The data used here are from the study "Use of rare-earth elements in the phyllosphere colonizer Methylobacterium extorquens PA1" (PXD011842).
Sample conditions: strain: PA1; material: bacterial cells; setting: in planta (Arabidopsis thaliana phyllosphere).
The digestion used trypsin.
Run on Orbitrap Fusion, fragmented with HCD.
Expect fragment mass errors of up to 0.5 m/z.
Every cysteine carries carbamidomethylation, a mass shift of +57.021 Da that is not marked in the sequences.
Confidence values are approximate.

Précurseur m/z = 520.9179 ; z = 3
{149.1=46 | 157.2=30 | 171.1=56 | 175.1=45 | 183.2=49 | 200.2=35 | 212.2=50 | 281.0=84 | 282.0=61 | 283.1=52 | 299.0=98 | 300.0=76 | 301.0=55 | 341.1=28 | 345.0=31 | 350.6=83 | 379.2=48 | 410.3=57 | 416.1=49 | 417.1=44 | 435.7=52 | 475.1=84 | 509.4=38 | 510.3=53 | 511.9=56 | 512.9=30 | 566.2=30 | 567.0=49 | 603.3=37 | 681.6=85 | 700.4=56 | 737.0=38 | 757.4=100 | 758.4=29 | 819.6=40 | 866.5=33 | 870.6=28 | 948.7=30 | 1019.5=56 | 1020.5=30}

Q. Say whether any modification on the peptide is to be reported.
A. Negative.

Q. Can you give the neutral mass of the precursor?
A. Applying (m/z − 1.00728) × 3 yields 1559.732 Da.

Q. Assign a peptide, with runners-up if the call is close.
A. AQGTALAESEQHYR
Reliability: 99%

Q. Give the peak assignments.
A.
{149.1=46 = none | 157.2=30 = none | 171.1=56 = none | 175.1=45 = y1 | 183.2=49 = none | 200.2=35 = b2 | 212.2=50 = none | 281.0=84 = none | 282.0=61 = none | 283.1=52 = none | 299.0=98 = none | 300.0=76 = none | 301.0=55 = none | 341.1=28 = b4-NH3 | 345.0=31 = none | 350.6=83 = none | 379.2=48 = none | 410.3=57 = none | 416.1=49 = none | 417.1=44 = none | 435.7=52 = y11+++ | 475.1=84 = y3 or y7++ | 509.4=38 = none | 510.3=53 = y8++ | 511.9=56 = none | 512.9=30 = none | 566.2=30 = none | 567.0=49 = y9++ | 603.3=37 = y4 | 681.6=85 = y12++ | 700.4=56 = none | 737.0=38 = none | 757.4=100 = none | 758.4=29 = none | 819.6=40 = y6 | 866.5=33 = none | 870.6=28 = none | 948.7=30 = none | 1019.5=56 = y8 | 1020.5=30 = y8 13C}

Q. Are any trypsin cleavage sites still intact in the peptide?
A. None.